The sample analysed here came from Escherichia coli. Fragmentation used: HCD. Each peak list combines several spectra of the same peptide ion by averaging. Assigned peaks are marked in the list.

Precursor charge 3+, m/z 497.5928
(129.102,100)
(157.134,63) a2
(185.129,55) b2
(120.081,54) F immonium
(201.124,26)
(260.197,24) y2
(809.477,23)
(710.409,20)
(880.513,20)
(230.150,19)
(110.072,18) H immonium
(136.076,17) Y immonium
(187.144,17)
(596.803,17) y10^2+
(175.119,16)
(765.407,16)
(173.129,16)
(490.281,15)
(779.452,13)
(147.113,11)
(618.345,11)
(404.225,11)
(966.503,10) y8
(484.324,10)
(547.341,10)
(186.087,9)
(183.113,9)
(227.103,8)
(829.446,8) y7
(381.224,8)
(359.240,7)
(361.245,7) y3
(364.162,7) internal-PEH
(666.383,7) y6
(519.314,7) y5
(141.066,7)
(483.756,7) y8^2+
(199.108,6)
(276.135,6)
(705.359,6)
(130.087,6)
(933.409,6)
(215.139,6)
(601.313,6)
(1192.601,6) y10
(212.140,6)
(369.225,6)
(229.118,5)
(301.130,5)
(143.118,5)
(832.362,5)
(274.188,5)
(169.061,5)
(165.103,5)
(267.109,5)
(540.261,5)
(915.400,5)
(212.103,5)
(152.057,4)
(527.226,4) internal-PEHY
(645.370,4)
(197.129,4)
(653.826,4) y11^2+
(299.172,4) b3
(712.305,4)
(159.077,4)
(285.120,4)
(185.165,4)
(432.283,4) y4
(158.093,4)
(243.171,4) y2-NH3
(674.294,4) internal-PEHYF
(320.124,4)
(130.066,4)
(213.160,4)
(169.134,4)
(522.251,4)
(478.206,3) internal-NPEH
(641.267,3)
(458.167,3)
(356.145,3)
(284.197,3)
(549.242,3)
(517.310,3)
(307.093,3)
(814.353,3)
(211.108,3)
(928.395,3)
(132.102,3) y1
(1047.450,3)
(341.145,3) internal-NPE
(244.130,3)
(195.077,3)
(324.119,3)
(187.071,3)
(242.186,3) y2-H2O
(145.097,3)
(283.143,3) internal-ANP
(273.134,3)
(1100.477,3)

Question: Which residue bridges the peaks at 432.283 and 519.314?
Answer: A gap of 87.031 fits serine (S), residue mass 87.032.

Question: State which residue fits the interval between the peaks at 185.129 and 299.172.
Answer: Gap of 114.043 observed, consistent with residue mass 114.043 for asparagine (N).

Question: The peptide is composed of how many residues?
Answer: A total of 13 residues.

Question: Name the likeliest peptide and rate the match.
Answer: IANPEHYFSATKL
Chance of being right: 99%

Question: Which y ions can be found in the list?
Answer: y1, y2, y3, y4, y5, y6, y7, y8, y10 and y11.

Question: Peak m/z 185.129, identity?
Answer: The annotation at m/z 185.129 is b2, which stands for the first 2 residues (IA), charge 1+.